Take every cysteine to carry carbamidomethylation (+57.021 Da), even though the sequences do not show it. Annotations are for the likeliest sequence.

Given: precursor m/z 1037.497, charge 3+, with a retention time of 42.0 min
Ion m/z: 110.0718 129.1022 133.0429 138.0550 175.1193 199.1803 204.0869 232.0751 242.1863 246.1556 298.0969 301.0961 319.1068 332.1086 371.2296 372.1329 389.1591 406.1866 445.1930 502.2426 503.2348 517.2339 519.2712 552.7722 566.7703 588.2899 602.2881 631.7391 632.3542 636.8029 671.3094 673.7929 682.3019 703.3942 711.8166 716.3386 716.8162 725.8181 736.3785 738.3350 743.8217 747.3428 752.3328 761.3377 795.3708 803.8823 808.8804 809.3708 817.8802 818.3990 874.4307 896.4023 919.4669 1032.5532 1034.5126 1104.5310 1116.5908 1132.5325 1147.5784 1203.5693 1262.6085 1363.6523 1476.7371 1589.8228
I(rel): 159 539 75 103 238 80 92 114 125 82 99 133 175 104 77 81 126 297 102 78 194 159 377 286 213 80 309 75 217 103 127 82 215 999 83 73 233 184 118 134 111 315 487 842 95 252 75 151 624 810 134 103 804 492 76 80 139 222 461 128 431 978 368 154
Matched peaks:
110.0718: H immonium
133.0429: C(cam) immonium
175.1193: y1
232.0751: int(AC)
242.1863: b2
246.1556: y2
298.0969: int(HC)
301.0961: int(ACS-H2O)
319.1068: int(ACS)
332.1086: int(TDD)
371.2296: b3
389.1591: y3-NH3
406.1866: y3
445.1930: int(ITDD)
502.2426: y4-NH3
517.2339: b8++
519.2712: y4
566.7703: b9++
602.2881: b10++
632.3542: y5
673.7929: b11-NH3++
682.3019: b11++
703.3942: y6
716.8162: b12-H2O++
725.8181: b12++
736.3785: b6
752.3328: b13-H2O++
761.3377: b13++
808.8804: b14-H2O++
809.3708: b14-NH3++
817.8802: b14++
874.4307: b15++
896.4023: b7
919.4669: y8
1032.5532: y9
1104.5310: a9
1132.5325: b9
1147.5784: y10
1203.5693: b10
1262.6085: y11
1363.6523: y12
1476.7371: y13
1589.8228: y14
Plausible peptides:
1. LKENNHCHVACSALITDDLTDAIICAR (prob. 0.99)
Modifications: only the fixed ones
Explained intensity: 75%
Backbone bonds with an ion: 22 of 26
Taxon: Homo sapiens
Order taken from the database: L1-K2, N4-H6, T20-D21

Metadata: Material from Homo sapiens was analysed. The sample: material: ejaculated spermatozoa. Proteolysis was carried out with trypsin. MS2 fragmentation method: HCD.